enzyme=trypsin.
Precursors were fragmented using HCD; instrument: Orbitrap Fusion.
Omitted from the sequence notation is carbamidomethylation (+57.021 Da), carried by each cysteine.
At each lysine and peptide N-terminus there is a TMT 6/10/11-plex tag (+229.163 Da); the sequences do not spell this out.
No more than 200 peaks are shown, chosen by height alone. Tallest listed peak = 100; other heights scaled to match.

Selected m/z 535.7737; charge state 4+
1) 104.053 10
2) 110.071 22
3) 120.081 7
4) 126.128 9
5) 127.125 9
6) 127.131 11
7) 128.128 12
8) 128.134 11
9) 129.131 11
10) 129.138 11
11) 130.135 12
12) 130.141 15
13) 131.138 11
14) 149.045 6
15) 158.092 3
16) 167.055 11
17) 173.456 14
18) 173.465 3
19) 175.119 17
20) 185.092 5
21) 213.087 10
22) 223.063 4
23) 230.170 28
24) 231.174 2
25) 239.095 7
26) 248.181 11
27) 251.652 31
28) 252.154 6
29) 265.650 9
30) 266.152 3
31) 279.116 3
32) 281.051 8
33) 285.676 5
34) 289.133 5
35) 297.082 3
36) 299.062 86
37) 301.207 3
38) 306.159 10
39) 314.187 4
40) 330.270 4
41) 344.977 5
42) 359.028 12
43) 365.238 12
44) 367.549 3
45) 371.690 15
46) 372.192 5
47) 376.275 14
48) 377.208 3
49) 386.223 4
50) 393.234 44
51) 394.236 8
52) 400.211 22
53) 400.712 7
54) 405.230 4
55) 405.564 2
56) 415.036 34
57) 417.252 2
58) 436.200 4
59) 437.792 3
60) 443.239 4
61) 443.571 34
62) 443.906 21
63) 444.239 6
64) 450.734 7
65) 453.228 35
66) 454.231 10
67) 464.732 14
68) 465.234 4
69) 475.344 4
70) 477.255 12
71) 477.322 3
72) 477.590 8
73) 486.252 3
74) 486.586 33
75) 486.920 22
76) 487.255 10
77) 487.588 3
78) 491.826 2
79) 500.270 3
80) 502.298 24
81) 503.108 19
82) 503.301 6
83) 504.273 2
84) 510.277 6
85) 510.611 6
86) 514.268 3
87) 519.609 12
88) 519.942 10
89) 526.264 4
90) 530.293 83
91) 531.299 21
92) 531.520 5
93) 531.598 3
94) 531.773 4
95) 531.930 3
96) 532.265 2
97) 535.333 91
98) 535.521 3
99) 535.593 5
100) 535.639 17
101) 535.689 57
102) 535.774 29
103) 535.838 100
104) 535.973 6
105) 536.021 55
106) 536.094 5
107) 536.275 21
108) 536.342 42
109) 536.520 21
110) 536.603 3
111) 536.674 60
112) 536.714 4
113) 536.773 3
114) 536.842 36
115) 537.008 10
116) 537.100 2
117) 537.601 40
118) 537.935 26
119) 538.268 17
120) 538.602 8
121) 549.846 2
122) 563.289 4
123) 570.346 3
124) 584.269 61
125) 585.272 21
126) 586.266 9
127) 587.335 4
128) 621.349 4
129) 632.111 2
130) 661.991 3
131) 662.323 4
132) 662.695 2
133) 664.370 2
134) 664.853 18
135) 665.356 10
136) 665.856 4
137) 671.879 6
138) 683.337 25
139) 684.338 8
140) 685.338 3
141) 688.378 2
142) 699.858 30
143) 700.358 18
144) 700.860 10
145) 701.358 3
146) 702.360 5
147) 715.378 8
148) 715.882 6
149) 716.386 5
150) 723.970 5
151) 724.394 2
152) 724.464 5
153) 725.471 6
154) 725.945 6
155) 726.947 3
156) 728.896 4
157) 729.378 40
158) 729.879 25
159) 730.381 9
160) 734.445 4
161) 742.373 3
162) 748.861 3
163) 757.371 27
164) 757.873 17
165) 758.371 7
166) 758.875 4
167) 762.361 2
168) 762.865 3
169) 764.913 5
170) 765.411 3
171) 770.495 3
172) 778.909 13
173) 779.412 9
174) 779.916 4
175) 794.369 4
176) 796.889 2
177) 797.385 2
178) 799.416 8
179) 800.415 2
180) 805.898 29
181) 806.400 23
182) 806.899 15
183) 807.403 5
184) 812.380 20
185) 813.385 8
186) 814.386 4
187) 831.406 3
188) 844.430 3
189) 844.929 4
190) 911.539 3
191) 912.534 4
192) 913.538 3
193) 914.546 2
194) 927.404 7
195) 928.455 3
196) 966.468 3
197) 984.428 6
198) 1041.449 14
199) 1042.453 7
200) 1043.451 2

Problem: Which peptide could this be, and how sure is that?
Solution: YHPDKGGDEVMFMR
Probability: 0.99
Alternatives: none

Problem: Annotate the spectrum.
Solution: {"175.12": "y1+", "306.16": "y2+", "453.23": "y3+", "584.27": "y4+", "683.34": "y5+", "812.38": "y6+", "927.40": "y7+", "984.43": "y8+", "1041.45": "y9+", "699.86": "y10++", "757.37": "y11++", "805.90": "y12++", "537.60": "y12+++", "393.23": "b1+", "530.29": "b2+", "265.65": "b2++", "742.37": "b4+", "371.69": "b4++", "386.22": "b6+++", "405.23": "b7+++", "664.85": "b8++", "443.57": "b8+++", "729.38": "b9++", "486.59": "b9+++", "778.91": "b10++", "519.61": "b10+++", "844.43": "b11++", "563.29": "b11+++", "158.09": "y1-NH3+", "289.13": "y2-NH3+", "436.20": "y3-NH3+", "794.37": "y6-H2O+", "748.86": "y11-NH3++", "796.89": "y12-H2O++", "365.24": "a1+", "502.30": "a2+", "531.52": "prec-NH3++++", "535.77": "prec++++", "185.09": "internal-PD-CO", "213.09": "internal-PD", "279.12": "internal-MF", "570.35": "internal-PDK", "587.34": "internal-DKGG", "799.42": "internal-PDKGGD", "104.05": "Imm-M", "110.07": "Imm-H", "120.08": "Imm-F", "230.17": "intact tag", "126.13": "reporter", "127.13": "reporter", "127.13": "reporter", "128.13": "reporter", "128.13": "reporter", "129.13": "reporter", "129.14": "reporter", "130.14": "reporter", "130.14": "reporter", "131.14": "reporter", "231.17": "intact tag isotope", "266.15": "b2++ isotope", "372.19": "b4++ isotope", "394.24": "b1+ isotope", "405.56": "b7+++ isotope", "443.91": "b8+++ isotope", "444.24": "b8+++ 2nd isotope", "454.23": "y3+ isotope", "486.92": "b9+++ isotope", "487.26": "b9+++ 2nd isotope", "487.59": "b9+++ 3rd isotope", "503.30": "a2+ isotope", "519.94": "b10+++ isotope", "531.30": "b2+ isotope", "531.77": "prec-NH3++++ isotope", "536.02": "prec++++ isotope", "536.28": "prec++++ 2nd isotope", "537.94": "y12+++ isotope", "538.27": "y12+++ 2nd isotope", "538.60": "y12+++ 3rd isotope", "585.27": "y4+ isotope", "665.36": "b8++ isotope", "665.86": "b8++ 2nd isotope", "684.34": "y5+ isotope", "685.34": "y5+ 2nd isotope", "700.36": "y10++ isotope", "700.86": "y10++ 2nd isotope", "701.36": "y10++ 3rd isotope", "729.88": "b9++ isotope", "730.38": "b9++ 2nd isotope", "757.87": "y11++ isotope", "758.37": "y11++ 2nd isotope", "758.88": "y11++ 3rd isotope", "779.41": "b10++ isotope", "779.92": "b10++ 2nd isotope", "797.39": "y12-H2O++ isotope", "800.42": "internal-PDKGGD isotope", "806.40": "y12++ isotope", "806.90": "y12++ 2nd isotope", "807.40": "y12++ 3rd isotope", "813.39": "y6+ isotope", "814.39": "y6+ 2nd isotope", "844.93": "b11++ isotope", "1042.45": "y9+ isotope", "1043.45": "y9+ 2nd isotope"}